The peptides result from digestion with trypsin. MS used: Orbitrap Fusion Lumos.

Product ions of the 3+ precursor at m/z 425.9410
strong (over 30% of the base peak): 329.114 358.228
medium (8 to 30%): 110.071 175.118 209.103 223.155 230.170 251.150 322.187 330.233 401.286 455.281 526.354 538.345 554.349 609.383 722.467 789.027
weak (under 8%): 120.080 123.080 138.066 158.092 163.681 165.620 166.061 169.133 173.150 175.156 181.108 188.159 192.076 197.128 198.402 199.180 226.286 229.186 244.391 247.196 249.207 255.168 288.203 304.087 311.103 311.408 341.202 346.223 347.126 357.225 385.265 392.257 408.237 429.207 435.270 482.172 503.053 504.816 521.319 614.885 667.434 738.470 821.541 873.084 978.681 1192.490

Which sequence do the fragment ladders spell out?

The precursor ion at m/z 425.9410 carries charge 3+, so its neutral mass is 1274.801 Da.

Stepping through the y ions from the C-terminus, beginning from water plus a proton (19.018):
y1 175.118: +156.100 = R
y2 288.203: +113.085 = L/I
y3 401.286: +113.083 = L/I
y4 538.345: +137.059 = H
y5 609.383: +71.038 = A
y6 722.467: +113.084 = L/I
y7 821.541: +99.074 = V
From the end of the y ladder to the whole peptide (MH+): 454.27 = maybe P + Q, after taking off the terminal +229.16; order not shown

Take a proton (1.007) as the start and read the b series from the N-terminus:
b1 358.228: +357.221 = Q with the terminal +229.16
b2 455.281: +97.053 = P
b3 554.349: +99.068 = V
b4 667.434: +113.085 = L/I
b5 738.470: +71.036 = A

The peptide matched here is (tmt)-QPVIAHLIR; its mass is calculated as 1274.803 Da. Telling L from I takes more than these masses.

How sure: near certain, 99%
What each peak is: y1 175.118, y2 288.203, y3 401.286, y4 538.345, y5 609.383, y6 722.467, y7 821.541, b1 358.228, b2 455.281, b3 554.349, b4 667.434, b5 738.470, y1-NH3 158.092, y4-NH3 521.319, a1 330.233, a3 526.354, int PV-CO 169.133, int AH-CO 181.108, int PV 197.128, int AH 209.103, int HL-CO 223.155, int HL 251.150, int IAH 322.187, int IAHL 435.270, H immonium 110.071, cleaved tag 230.170